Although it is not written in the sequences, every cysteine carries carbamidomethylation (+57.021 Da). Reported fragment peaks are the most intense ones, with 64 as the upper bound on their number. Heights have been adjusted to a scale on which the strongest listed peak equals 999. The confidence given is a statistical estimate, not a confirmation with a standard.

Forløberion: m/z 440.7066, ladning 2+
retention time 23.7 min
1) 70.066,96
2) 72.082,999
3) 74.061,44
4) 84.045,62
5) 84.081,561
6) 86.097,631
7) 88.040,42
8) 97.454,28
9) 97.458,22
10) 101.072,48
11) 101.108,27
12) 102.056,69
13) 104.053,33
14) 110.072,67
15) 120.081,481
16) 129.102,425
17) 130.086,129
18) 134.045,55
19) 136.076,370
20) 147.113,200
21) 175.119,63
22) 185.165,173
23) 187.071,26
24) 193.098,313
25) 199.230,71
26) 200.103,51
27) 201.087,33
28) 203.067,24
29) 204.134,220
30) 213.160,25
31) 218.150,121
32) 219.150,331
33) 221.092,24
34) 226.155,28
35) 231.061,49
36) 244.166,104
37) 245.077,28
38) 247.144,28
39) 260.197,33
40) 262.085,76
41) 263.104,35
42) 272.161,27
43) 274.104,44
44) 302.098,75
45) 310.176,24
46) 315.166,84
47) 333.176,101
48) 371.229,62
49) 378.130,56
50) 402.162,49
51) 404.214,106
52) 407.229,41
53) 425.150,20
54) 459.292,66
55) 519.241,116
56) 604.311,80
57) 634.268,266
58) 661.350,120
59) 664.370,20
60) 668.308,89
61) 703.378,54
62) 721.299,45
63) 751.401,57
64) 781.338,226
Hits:
- VFDDAEGK 0.99
Mass error: +1.4 ppm
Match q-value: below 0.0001
Neutral mass: 879.399 Da
Order not fixed by the main ion series: none
Annotation:
1) 70.066,96 = none
2) 72.082,999 = imm V
3) 74.061,44 = none
4) 84.045,62 = imm E-H2O
5) 84.081,561 = imm K-NH3
6) 86.097,631 = none
7) 88.040,42 = imm D
8) 97.454,28 = none
9) 97.458,22 = none
10) 101.072,48 = none
11) 101.108,27 = imm K
12) 102.056,69 = imm E
13) 104.053,33 = none
14) 110.072,67 = none
15) 120.081,481 = imm F
16) 129.102,425 = y1-H2O
17) 130.086,129 = y1-NH3
18) 134.045,55 = none
19) 136.076,370 = none
20) 147.113,200 = y1
21) 175.119,63 = none
22) 185.165,173 = none
23) 187.071,26 = internal DA
24) 193.098,313 = none
25) 199.230,71 = none
26) 200.103,51 = none
27) 201.087,33 = internal AE
28) 203.067,24 = internal DD-CO
29) 204.134,220 = y2
30) 213.160,25 = none
31) 218.150,121 = none
32) 219.150,331 = a2
33) 221.092,24 = none
34) 226.155,28 = none
35) 231.061,49 = internal DD
36) 244.166,104 = none
37) 245.077,28 = none
38) 247.144,28 = b2
39) 260.197,33 = none
40) 262.085,76 = none
41) 263.104,35 = internal FD
42) 272.161,27 = none
43) 274.104,44 = none
44) 302.098,75 = internal DDA
45) 310.176,24 = none
46) 315.166,84 = y3-H2O
47) 333.176,101 = y3
48) 371.229,62 = none
49) 378.130,56 = internal FDD
50) 402.162,49 = none
51) 404.214,106 = y4
52) 407.229,41 = none
53) 425.150,20 = none
54) 459.292,66 = none
55) 519.241,116 = y5
56) 604.311,80 = none
57) 634.268,266 = y6
58) 661.350,120 = none
59) 664.370,20 = none
60) 668.308,89 = none
61) 703.378,54 = none
62) 721.299,45 = none
63) 751.401,57 = none
64) 781.338,226 = y7

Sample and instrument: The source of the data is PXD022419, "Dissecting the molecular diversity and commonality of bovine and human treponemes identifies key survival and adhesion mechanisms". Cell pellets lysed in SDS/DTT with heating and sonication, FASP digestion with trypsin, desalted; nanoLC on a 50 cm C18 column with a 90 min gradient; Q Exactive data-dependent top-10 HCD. Sample details: organism: Treponema phagedenis; material: cell pellet. The digestion used trypsin. Acquisition was done on Q Exactive.